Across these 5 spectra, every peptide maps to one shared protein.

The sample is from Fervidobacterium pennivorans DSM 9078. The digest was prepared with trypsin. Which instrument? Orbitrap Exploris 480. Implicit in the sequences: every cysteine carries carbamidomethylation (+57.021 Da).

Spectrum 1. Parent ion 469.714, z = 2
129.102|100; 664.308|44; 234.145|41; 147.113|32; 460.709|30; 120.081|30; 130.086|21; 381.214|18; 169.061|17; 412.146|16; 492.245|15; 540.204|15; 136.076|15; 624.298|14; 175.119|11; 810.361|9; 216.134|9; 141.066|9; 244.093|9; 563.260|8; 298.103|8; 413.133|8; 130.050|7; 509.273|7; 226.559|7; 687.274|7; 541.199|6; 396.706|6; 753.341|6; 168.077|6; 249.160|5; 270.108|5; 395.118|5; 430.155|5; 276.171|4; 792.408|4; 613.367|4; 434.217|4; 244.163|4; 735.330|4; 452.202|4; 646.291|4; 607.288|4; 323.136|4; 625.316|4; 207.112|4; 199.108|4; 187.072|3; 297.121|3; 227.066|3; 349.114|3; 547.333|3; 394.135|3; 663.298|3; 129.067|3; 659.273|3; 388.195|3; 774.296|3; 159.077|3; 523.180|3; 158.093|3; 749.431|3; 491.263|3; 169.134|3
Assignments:
147.11 y1
234.15 y2
381.21 y3
509.27 y4
624.30 y5
753.34 y6
810.36 y7
430.16 b4
129.10 y1-H2O
130.09 y1-NH3
216.13 y2-H2O
491.26 y4-H2O
492.25 y4-NH3
735.33 y6-H2O
168.08 b2-H2O
169.06 b2-NH3
297.12 b3-H2O
298.10 b3-NH3
412.15 b4-H2O
413.13 b4-NH3
540.20 b5-H2O
687.27 b6-H2O
158.09 a2
460.71 precursor-H2O^2
159.08 GE-CO internal
187.07 GE internal
244.09 DQ internal
120.08 immonium F
Peptide candidates:
1. QGEDQFSK (high)

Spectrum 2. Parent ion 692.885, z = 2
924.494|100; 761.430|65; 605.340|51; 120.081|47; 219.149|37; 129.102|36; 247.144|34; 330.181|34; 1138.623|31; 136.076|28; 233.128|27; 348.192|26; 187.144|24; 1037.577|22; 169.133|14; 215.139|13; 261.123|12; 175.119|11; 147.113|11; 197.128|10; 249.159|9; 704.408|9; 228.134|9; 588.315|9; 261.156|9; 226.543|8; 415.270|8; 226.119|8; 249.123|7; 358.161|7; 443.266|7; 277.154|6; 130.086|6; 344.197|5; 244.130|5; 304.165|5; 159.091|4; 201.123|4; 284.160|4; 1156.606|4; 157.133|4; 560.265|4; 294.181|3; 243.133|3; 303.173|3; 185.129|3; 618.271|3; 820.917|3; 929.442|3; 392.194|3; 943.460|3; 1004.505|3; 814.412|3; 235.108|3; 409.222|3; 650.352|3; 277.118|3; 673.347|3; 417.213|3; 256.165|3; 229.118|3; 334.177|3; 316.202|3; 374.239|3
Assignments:
175.12 y1
409.22 y3
605.34 y5
704.41 y6
761.43 y7
924.49 y8
1037.58 y9
1138.62 y10
247.14 b2
348.19 b3
392.19 y3-NH3
588.32 y5-NH3
344.20 y6-NH3^2
330.18 b3-H2O
443.27 b4-H2O
219.15 a2
169.13 VP-CO internal
187.14 TI-CO internal
197.13 VP internal
215.14 TI internal
235.11 SF internal
249.12 FT internal
249.16 IY-CO internal
277.15 IY internal
284.16 PVS internal
334.18 IYG internal
417.21 YGVP internal
120.08 immonium F
136.08 immonium Y
Peptide candidates:
1. VFTIYGVPVSFR (high)

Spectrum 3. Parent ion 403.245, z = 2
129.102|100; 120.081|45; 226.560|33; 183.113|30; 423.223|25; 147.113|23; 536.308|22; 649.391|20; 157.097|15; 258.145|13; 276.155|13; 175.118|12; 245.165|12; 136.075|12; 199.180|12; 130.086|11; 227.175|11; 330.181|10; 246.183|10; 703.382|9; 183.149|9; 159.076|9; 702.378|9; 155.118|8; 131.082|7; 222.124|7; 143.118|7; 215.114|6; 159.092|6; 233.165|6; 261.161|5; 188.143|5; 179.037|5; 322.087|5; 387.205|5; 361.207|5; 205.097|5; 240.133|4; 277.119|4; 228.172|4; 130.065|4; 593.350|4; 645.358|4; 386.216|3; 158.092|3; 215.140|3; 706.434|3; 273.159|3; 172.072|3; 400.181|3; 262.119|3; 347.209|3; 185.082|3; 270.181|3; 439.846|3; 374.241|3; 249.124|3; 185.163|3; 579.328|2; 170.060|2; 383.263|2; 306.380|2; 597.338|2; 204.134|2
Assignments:
147.11 y1
276.16 y2
423.22 y3
536.31 y4
649.39 y5
157.10 b2
270.18 b3
383.26 b4
130.09 y1-NH3
258.15 y2-H2O
129.10 a2
199.18 IL-CO internal
227.18 IL internal
233.17 LF-CO internal
249.12 FE-CO internal
261.16 LF internal
277.12 FE internal
374.24 ILF internal
120.08 immonium F
Peptide candidates:
1. GVILFEK (high)

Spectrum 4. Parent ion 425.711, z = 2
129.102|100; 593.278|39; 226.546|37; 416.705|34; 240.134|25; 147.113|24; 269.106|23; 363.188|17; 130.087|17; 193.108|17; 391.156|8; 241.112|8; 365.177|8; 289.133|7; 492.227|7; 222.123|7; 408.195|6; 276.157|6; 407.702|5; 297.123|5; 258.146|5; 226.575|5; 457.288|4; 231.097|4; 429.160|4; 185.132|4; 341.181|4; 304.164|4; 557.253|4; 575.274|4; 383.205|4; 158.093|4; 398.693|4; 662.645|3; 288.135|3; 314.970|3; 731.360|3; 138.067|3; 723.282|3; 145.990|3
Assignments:
147.11 y1
276.16 y2
363.19 y3
492.23 y4
593.28 y5
258.15 b2
575.27 b5
288.14 b5^2
129.10 y1-H2O
130.09 y1-NH3
240.13 b2-H2O
341.18 b3-H2O
557.25 b5-H2O
416.71 precursor-H2O^2
Peptide candidates:
1. EKTESEK (high)

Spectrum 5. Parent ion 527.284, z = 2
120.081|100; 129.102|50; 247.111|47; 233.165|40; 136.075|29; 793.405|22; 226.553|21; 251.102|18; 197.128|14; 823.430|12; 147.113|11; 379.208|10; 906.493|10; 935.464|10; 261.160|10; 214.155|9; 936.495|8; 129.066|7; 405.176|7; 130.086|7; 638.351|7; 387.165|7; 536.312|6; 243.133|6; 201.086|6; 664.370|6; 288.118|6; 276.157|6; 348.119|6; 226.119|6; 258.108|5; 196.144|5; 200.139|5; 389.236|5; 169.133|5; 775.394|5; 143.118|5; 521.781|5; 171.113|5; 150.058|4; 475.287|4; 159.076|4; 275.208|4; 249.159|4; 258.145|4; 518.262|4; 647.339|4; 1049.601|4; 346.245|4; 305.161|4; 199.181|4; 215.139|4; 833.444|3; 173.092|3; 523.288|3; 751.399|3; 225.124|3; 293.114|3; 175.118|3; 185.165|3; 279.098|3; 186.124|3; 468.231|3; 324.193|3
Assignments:
147.11 y1
276.16 y2
389.24 y3
536.31 y4
664.37 y5
793.41 y6
906.49 y7
261.16 b2
518.26 b4
129.10 y1-H2O
130.09 y1-NH3
258.15 y2-H2O
647.34 y5-NH3
775.39 y6-H2O
233.17 a2
387.17 EQF-H2O internal
405.18 EQF internal
120.08 immonium F
Peptide candidates:
1. FLEQFLEK (high)

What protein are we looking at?
Diguanylate cyclase (GGDEF) domain-containing protein (Ferpe_1355, H9UD39).

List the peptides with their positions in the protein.
EKTESEK (30-36), VFTIYGVPVSFR (278-289), GVILFEK (294-300), QGEDQFSK (301-308), FLEQFLEK (358-365).

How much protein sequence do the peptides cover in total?
Coverage: 42 of 493 residues, 9%.